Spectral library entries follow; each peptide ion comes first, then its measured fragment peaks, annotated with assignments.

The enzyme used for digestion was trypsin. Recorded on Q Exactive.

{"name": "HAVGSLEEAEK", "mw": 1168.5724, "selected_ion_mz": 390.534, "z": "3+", "mass_to_charge": [101.072,102.056,104.053,110.072,120.081,129.103,130.087,136.076,143.118,147.113,149.024,150.059,155.082,157.097,171.113,173.093,173.129,175.120,181.110,183.077,187.144,199.109,199.181,201.087,203.103,209.104,218.446,221.103,223.156,226.122,227.175,231.098,237.136,240.134,246.157,247.111,249.098,251.150,258.146,276.156,290.161,308.172,322.188,342.186,347.188,347.237,365.191,375.236,379.210,409.223,418.736,434.215,452.224,458.227,476.235,484.289,503.256,537.314,547.302,555.326,587.266,605.278,668.413,690.338], "RelativeIntensity": [11.23,51.46,18.03,100.00,11.11,82.86,31.10,36.84,11.03,46.66,32.37,18.46,12.44,16.15,9.86,11.27,10.73,32.03,19.38,10.38,24.39,11.26,55.08,13.05,12.40,93.36,15.69,10.44,9.86,11.03,10.10,21.58,12.10,10.24,12.71,75.49,11.61,23.56,22.35,14.21,17.48,19.29,38.28,11.49,19.71,13.10,15.81,10.80,10.35,10.82,15.59,31.40,33.08,15.28,17.75,11.57,18.97,11.61,11.58,50.10,16.64,21.84,18.46,12.14], "assignment": ["","E immonium","","H immonium","","y1-H2O+","y1-NH3+","","","y1+","","","","","","","","","a2+","","","","","","","b2+","","","","","","","","","","","","","y2-H2O+","y2+","b3-H2O+","b3+","","","","","b4+","","","","","b5-H2O+","b5+","y4-H2O+","y4+","","","","b6-H2O+","","y5-H2O+","y5+","",""]}
Estimated probability: 99%